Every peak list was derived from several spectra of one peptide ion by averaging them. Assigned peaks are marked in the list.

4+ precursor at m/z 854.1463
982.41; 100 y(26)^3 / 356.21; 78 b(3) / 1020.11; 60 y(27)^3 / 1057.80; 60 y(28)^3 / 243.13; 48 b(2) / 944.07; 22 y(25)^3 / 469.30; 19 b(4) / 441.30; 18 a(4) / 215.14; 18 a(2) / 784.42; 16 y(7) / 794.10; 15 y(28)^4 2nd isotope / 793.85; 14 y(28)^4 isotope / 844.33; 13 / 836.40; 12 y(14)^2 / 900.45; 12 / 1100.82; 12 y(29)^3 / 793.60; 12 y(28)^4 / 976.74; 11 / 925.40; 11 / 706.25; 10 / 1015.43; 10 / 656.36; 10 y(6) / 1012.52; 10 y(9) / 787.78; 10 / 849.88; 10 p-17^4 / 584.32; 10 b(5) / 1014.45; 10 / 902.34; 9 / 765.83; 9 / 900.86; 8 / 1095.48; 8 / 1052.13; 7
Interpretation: LELIN(+0.98)GGMC(+57.02)MHDEAAVHYIDMIDQTTLGHK, 0.90
Calculated mass: 3412.5560 Da; Matched intensity: 81%

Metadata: The sample analysed here came from Zea mays. The method of fragmentation was CID.